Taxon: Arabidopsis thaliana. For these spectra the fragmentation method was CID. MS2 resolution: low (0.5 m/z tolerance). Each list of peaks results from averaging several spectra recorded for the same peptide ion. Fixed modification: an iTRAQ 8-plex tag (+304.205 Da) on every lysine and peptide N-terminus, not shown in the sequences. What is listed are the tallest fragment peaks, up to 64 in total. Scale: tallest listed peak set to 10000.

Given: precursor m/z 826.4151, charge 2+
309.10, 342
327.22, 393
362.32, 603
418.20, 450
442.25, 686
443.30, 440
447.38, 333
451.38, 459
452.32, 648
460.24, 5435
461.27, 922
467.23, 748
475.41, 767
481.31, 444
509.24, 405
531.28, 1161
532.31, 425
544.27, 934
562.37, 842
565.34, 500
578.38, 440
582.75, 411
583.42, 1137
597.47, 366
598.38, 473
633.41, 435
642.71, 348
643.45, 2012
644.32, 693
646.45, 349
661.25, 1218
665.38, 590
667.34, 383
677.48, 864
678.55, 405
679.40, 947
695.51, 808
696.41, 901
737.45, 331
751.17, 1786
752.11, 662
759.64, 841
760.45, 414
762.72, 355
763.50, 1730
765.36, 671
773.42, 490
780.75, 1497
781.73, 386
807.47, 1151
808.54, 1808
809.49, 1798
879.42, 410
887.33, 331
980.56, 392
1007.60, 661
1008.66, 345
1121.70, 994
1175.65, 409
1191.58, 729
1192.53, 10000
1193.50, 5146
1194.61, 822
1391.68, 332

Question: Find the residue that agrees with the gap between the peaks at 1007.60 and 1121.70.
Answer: They sit 114.10 apart, and that matches asparagine (N) (residue mass 114.04).

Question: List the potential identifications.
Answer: {"FAELNQNAPTQD": "99%"}

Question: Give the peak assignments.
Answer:
y4: 460.24
y5: 531.28
y7: 773.42
y8: 887.33
b1: 452.32
b4: 765.36
b5: 879.42
b6: 1007.60
b7: 1121.70
b8: 1192.53
y4-18: 442.25
b8-17: 1175.65
a4: 737.45
y4 13C: 461.27
y5 13C: 532.31
b6 13C: 1008.66
b8 13C: 1193.50

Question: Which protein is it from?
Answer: Mitochondrial import inner membrane translocase subunit TIM9 (TIM9, Q9XGX9), residues 82 to 93.

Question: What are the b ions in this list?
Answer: b1, b4, b5, b6, b7 and b8.

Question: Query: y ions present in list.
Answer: y4, y5, y7 and y8.

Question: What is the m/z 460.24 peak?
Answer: The signal at m/z 460.24 is annotated y4: the last 4 residues (PTQD), charge 1+.